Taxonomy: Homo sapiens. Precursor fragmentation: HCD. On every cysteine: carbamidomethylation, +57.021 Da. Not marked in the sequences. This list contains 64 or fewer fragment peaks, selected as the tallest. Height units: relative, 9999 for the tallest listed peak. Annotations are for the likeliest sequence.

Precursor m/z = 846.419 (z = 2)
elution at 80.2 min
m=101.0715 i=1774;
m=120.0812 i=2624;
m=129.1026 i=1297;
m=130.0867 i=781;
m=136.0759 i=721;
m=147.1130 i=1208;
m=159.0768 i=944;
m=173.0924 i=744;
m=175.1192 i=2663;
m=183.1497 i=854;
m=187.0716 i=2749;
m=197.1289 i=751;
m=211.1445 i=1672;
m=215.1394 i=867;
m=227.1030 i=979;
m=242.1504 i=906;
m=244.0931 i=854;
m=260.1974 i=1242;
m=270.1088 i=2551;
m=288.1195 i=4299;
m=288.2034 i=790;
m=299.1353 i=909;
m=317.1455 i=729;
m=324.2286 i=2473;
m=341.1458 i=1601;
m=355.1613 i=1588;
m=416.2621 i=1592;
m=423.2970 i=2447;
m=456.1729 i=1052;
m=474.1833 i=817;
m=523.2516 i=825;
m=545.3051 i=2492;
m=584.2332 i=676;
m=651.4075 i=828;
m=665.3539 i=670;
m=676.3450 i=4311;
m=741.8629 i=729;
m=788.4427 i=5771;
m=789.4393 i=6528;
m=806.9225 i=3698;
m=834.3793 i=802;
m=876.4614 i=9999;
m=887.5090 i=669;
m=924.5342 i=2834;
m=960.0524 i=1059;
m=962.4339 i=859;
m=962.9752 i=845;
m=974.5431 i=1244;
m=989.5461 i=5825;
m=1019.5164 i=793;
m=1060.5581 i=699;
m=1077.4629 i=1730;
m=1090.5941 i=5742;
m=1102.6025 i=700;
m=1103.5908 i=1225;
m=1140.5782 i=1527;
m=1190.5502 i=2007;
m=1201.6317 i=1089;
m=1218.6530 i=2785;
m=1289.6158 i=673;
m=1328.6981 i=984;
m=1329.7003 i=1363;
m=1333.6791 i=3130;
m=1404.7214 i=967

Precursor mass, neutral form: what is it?
1690.823 Da = 2 × (m/z − 1.00728).

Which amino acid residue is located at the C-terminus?
Residue: arginine (R).

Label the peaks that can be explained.
  876.4614 y7
  989.5461 y8
  1090.5941 y9
  676.3450 y5
  288.1195 b3
  1333.6791 y11
  1218.6530 y10
  187.0716 b2
  175.1192 y1
  270.1088 b3-18
  545.3051 y4
  101.0715 imm. Q
  341.1458 b4-18
  416.2621 y3
  1201.6317 y10-17
  456.1729 b5-18
  1404.7214 y12
  159.0768 a2
  242.1504 int QL
  244.0931 int DQ
  474.1833 b5
  288.2034 y2
  173.0924 int TA
  584.2332 b6-18

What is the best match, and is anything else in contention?
1) GETADQTLSLMEQLR - firm, 99%
Probable second peptide in the scan: LTFPEQSVPGALQFR (2+), giving b2 215.1394, y7 788.4427, y8 887.5090, y9 974.5431, y10 1102.6025, y12 1328.6981